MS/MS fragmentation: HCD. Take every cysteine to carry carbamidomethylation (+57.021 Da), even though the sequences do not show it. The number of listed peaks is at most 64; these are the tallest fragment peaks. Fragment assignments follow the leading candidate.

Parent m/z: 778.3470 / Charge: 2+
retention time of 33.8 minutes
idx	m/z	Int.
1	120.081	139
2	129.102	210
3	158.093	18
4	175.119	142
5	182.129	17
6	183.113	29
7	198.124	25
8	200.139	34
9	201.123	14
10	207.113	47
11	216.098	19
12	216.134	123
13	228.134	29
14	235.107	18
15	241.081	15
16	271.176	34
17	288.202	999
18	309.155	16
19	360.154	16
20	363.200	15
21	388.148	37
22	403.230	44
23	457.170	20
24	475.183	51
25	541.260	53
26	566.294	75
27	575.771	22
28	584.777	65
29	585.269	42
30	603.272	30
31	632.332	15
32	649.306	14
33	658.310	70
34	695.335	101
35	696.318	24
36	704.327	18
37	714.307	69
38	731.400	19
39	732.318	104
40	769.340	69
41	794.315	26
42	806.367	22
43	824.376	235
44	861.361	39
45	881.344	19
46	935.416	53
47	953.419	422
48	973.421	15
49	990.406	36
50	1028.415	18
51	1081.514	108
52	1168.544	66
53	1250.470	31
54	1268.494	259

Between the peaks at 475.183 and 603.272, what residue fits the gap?
The match is lysine (K): gap 128.089, residue mass 128.095.

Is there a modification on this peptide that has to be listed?
Yes, it is modified: cyclisation to pyroglutamate on the N-terminus.

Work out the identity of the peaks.
120.081 imm(F) | 158.093 y1-17 | 175.119 y1 | 198.124 internal-SK-18 | 207.113 internal-FS-28 | 216.134 internal-SK | 235.107 internal-FS | 241.081 b2 | 271.176 y2-17 | 288.202 y2 | 360.154 a3 | 363.200 internal-FSK | 388.148 b3 | 403.230 y3 | 457.170 b4-18 | 475.183 b4 | 541.260 y8^2 | 566.294 y4 | 575.771 y9-18^2 | 584.777 y9^2 | 585.269 b5-18 | 603.272 b5 | 649.306 y10-18^2 | 658.310 y10^2 | 695.335 y5 | 704.327 a6 | 714.307 b6-18 | 732.318 b6 | 769.340 parent-18^2 | 806.367 y6-18 | 824.376 y6 | 861.361 b7 | 935.416 y7-18 | 953.419 y7 | 990.406 b8 | 1081.514 y8 | 1168.544 y9 | 1268.494 b10

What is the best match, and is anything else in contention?
[-17.0265]-QEFSKEEEYDIR, near certain, 99%

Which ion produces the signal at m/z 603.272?
Peak m/z 603.272 -> b5: the first 5 residues (QEFSK), charge 1+.

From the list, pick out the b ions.
b2, b3, b4, b5, b6, b7, b8 and b10.

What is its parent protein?
Tripartite motif-containing protein 16-like protein (TRIM16L, Q309B1), residues 117 to 128 (other genes whose proteins hold it: 1).

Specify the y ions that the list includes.
y1, y2, y3, y4, y5, y6, y7, y8, y9 and y10.